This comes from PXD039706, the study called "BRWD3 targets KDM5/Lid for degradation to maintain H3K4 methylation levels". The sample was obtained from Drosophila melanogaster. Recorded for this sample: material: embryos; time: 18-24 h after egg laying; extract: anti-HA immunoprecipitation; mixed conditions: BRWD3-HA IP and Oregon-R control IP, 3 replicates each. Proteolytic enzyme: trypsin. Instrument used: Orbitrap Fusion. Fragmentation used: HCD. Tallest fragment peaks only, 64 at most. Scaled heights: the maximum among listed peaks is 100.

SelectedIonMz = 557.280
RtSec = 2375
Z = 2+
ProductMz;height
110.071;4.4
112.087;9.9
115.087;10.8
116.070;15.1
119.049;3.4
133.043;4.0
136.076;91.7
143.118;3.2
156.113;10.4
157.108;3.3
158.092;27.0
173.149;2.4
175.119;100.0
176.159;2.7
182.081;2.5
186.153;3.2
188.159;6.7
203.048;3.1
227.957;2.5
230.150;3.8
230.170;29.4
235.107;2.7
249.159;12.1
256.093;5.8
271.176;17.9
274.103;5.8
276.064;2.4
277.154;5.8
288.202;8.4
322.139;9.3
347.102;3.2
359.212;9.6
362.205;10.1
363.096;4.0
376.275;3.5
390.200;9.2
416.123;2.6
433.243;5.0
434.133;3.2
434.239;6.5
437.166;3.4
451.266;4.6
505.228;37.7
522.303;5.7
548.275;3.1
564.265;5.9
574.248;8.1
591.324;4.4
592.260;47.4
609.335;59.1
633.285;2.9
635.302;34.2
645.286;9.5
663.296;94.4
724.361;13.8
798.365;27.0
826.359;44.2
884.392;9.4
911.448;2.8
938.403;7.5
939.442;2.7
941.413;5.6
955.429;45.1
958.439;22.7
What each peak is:
y_1+ 175.12
y_2+ 288.20
y_3+ 451.27
y_4+ 522.30
y_5+ 609.34
y_6+ 724.36
b_1+ 390.20
b_2+ 505.23
b_3+ 592.26
b_4+ 663.30
b_5+ 826.36
b_6+ 939.44
y_1-H2O+ 157.11
y_1-NH3+ 158.09
y_2-NH3+ 271.18
y_3-NH3+ 434.24
y_5-H2O+ 591.32
b_3-H2O+ 574.25
b_4-H2O+ 645.29
a_1+ 362.21
a_3+ 564.27
a_4+ 635.30
a_5+ 798.37
a_6+ 911.45
precursor-H2O++ 548.28
int(AY) 235.11
int(YL-CO) 249.16
int(DSA-H2O) 256.09
int(DSA) 274.10
int(YL) 277.15
int(SAY) 322.14
int(DSAY) 437.17
imm R-NH3 112.09
imm C(cam) 133.04
imm Y 136.08
tag ion 230.17
Interpretation: (tmt)-C(cam)DSAYLR
Estimated probability: 99%
Modified residues: a TMT 6/10/11-plex tag on the N-terminus and carbamidomethylation on C1; Calculated mass: 1112.5487 Da; Intensity explained: 79%